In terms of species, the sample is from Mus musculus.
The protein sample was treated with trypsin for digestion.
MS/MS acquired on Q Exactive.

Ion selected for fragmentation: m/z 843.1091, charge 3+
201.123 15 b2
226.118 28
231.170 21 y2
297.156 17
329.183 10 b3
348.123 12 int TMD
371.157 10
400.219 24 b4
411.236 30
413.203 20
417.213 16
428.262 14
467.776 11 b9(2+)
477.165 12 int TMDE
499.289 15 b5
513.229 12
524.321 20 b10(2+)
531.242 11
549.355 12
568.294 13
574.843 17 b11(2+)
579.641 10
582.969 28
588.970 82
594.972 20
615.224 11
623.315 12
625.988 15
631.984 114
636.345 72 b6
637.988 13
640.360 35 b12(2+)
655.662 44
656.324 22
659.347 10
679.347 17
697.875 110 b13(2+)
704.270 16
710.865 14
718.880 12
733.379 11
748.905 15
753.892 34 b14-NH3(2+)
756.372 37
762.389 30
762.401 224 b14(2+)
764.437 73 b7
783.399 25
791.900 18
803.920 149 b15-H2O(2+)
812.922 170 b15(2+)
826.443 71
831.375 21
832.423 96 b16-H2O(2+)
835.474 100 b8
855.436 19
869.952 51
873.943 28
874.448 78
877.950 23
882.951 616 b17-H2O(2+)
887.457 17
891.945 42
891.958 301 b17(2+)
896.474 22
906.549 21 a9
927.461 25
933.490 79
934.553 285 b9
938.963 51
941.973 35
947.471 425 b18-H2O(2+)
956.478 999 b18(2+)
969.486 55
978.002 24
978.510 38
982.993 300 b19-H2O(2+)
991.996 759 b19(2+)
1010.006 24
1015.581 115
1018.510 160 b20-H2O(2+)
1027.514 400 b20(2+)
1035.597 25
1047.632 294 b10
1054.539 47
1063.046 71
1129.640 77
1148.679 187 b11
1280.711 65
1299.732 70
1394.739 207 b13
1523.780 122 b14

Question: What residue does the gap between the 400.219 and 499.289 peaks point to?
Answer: The distance between the peaks is 99.070, which fits the residue mass of valine (V), 99.068.

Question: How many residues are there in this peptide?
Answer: 25 amino acid residues.

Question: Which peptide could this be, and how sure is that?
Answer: {"LSQAVHKAVLTMDETGTEAAAATVL": "99%"}

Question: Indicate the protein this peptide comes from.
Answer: Serine (or cysteine) peptidase inhibitor, clade A, member 1C (Serpina1c, A0A0R4J0X5), residues 348 to 372.